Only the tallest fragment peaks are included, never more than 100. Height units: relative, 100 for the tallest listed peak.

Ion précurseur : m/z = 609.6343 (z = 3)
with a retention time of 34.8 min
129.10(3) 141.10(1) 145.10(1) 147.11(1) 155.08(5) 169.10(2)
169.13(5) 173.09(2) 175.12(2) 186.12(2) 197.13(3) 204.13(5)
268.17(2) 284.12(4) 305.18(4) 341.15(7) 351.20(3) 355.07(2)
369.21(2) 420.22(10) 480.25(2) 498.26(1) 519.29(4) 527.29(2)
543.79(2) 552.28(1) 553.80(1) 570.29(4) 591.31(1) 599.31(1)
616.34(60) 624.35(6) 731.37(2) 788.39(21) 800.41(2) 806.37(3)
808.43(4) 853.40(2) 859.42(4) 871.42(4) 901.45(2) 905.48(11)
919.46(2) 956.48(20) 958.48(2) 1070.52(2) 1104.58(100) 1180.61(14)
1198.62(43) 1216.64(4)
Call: ATEPVATSNPAGDPVGSTR
Est. probability: 0.99
Alternatives: none in contention
Mods: none | Share of listed intensity explained: 41% | Organism: Homo sapiens | Residues whose order the peaks leave open: A1-T2, E3-V5, A6-S8, G16-T18
Peak annotations: 145.10 a2 | 155.08 b2-H2O | 173.09 b2 | 175.12 y1 | 268.17 internal PVA | 284.12 b3-H2O | 341.15 internal PAGD | 369.21 internal PVAT | 420.22 y4 | 480.25 b5-H2O | 498.26 b5 | 519.29 y5 | 570.29 internal PVATSN | 599.31 y6-NH3 | 616.34 y6 | 731.37 y7 | 788.39 y8 | 853.40 b9-H2O | 859.42 y9 | 871.42 b9 | 956.48 y10 | 1070.52 y11

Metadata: The study covers Homo sapiens and Mus musculus. The protein sample was treated with trypsin for digestion. Instrument = Q Exactive.